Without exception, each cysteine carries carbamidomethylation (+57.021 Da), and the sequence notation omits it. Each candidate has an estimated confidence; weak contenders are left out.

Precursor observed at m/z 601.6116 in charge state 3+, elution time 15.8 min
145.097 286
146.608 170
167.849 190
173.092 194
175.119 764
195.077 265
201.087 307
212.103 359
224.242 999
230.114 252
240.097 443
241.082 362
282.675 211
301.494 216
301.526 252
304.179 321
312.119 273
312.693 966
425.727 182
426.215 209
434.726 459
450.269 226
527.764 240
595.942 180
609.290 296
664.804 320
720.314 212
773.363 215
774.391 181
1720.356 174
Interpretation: QEAEQYADEDHRRR
Probability: 90%
Chemical formula: C72H111N27O28; Theoretical neutral mass: 1801.8092 Da; Cleavages seen: 6 of 13; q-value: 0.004; From protein: Chaperone protein DnaK (dnaK, A0ABY6IB50); Residues: 488-501; Measured neutral mass: 1801.813 Da; Order taken from the database: Q1-E2, A3-Q5, A7-D8, E9-D10, H11-R13
Fragment matches: y(1) +R at 175.12, y(4)^2 +HRR at 312.69, y(6)^2 +ED at 434.73, y(8)^2 +AD at 527.76, y(9)^2 +Y at 609.29, y(12)^2 +AEQ at 773.36, y(4)-NH3^2 at 304.18, y(6)-H2O^2 at 425.73, y(6)-NH3^2 at 426.22, y(10)-NH3^2 at 664.80, b(2)-H2O at 240.10, b(2)-NH3 at 241.08, b(3)-NH3 at 312.12, a(2) at 230.11, p-NH3^3 at 595.94, internal EA-CO at 173.09, internal EA at 201.09, internal HRR at 450.27

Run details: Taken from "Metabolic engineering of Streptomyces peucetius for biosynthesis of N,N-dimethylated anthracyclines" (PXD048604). Material from Streptomyces peucetius subsp. caesius was analysed. Digest: trypsin. The mass spectrometer used was Q Exactive HF, with HCD as the fragmentation method.